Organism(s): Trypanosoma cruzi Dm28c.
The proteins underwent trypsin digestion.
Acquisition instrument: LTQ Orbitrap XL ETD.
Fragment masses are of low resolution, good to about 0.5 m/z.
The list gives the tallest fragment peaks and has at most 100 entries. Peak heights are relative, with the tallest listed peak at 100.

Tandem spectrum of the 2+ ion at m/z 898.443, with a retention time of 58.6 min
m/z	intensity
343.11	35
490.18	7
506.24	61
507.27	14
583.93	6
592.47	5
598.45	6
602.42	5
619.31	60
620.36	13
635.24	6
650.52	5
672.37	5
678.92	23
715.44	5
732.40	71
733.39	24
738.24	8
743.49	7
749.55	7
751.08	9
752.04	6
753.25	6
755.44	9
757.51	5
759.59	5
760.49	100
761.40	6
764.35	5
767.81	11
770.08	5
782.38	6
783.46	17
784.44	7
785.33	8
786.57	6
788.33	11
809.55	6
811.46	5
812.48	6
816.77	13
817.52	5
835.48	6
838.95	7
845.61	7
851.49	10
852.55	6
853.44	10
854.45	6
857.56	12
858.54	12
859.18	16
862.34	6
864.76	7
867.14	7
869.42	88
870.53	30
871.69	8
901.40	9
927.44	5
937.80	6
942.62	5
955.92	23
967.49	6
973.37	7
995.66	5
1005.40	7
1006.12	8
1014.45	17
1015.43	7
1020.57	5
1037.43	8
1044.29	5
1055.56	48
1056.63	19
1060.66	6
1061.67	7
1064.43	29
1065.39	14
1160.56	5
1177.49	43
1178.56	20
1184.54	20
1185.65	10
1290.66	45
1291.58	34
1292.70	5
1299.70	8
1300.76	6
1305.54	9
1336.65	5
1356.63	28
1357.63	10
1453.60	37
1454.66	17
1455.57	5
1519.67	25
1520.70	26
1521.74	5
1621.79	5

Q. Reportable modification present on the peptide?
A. Nope.

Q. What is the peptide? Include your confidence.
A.
1) YIYGDEWHLLYPAR (very high, 99%)

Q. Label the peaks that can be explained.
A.
- 343.11: y3
- 506.24: y4
- 619.31: y5
- 732.40: y6
- 869.42: y7
- 1055.56: y8
- 1184.54: y9
- 1299.70: y10
- 1356.63: y11
- 678.92: y11^2+
- 1519.67: y12
- 760.49: y12^2+
- 816.77: y13^2+
- 927.44: b7
- 1064.43: b8
- 1177.49: b9
- 1290.66: b10
- 1453.60: b11
- 1621.79: b13
- 715.44: y6-NH3
- 851.49: y7-H2O
- 507.27: y4 isotope
- 620.36: y5 isotope
- 733.39: y6 isotope
- 852.55: y7-H2O isotope
- 870.53: y7 isotope
- 1056.63: y8 isotope
- 1065.39: b8 isotope
- 1178.56: b9 isotope
- 1185.65: y9 isotope
- 1291.58: b10 isotope
- 1300.76: y10 isotope
- 1357.63: y11 isotope
- 1454.66: b11 isotope
- 1520.70: y12 isotope

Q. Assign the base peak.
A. The m/z 760.49 peak is y12^2+, meaning the last 12 residues (YGDEWHLLYPAR), charge 2+.